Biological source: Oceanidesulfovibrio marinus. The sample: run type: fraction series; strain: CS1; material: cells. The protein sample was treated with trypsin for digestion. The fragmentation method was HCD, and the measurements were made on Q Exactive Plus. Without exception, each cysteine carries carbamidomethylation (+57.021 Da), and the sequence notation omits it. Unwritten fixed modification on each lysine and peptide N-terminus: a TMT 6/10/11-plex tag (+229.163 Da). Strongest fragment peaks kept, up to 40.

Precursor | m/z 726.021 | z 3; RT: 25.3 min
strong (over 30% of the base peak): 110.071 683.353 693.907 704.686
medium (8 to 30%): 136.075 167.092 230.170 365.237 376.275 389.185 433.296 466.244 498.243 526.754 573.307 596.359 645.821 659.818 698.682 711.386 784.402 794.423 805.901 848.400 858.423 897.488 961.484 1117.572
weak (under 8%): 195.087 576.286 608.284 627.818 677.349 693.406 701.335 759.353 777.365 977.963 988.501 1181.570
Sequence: EVDGM[Oxidation]AIYGHM[Oxidation]DYGK [0.99]
PTMs: oxidation on M5 and oxidation on M11; Formula: C89[13C]8H148N20[15N]2O30S2; Matched intensity: 67%; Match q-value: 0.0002; Neutral mass: 2175.041 Da; Stretches of unproven order: E1-D3, G4-M5
Fragment annotation:
| m/z | ion |
|---|---|
| 376.28 | y1 |
| 433.30 | y2 |
| 596.36 | y3 |
| 711.39 | y4 |
| 858.42 | y5 |
| 498.24 | y6++ |
| 526.75 | y7++ |
| 608.28 | y8++ |
| 573.31 | b3 |
| 777.37 | b5 |
| 848.40 | b6 |
| 961.48 | b7 |
| 1181.57 | b9 |
| 659.82 | b10++ |
| 794.42 | y5-CH4SO |
| 466.24 | y6-CH4SO++ |
| 988.50 | y7-CH4SO |
| 576.29 | y8-CH4SO++ |
| 759.35 | b5-H2O |
| 784.40 | b6-CH4SO |
| 897.49 | b7-CH4SO |
| 1117.57 | b9-CH4SO |
| 704.69 | precursor-CH4SO+++ |
| 389.19 | int. GM[Oxidation]AI |
| 110.07 | imm. H |
| 136.08 | imm. Y |
| 230.17 | tag ion |